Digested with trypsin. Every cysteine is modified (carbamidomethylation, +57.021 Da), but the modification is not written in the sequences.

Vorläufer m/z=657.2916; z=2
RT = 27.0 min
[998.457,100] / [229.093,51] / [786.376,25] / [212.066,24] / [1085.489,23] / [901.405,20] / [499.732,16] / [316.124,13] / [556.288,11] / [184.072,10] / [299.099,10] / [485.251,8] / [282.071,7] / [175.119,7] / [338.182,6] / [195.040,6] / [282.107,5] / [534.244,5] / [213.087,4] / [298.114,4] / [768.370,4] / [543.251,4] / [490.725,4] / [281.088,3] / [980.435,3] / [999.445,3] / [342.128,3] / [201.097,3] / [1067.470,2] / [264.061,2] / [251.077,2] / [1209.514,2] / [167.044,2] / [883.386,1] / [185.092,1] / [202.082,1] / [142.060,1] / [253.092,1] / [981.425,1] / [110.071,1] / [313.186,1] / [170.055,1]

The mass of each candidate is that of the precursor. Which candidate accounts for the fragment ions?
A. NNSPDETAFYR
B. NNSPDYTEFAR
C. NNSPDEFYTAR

Answer: A
Matched b and y ions stand at 12 for A, 9 for B and 9 for C.

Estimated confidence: 99%
Annotated peaks:
y1: 175.119
internal NS-H2O: 184.072
internal SP: 185.092
a2: 201.097
internal NS: 202.082
b2-NH3: 212.066
internal PD: 213.087
b2: 229.093
b3-H2O: 298.114
b3-NH3: 299.099
b3: 316.124
y2: 338.182
internal PDE: 342.128
y3: 485.251
y8-H2O^2+: 490.725
y8^2+: 499.732
y9-H2O^2+: 534.244
y9^2+: 543.251
y4: 556.288
y6-H2O: 768.370
y6: 786.376
y7-H2O: 883.386
y7: 901.405
y8-NH3: 981.425
y8: 998.457
y9-H2O: 1067.470
y9: 1085.489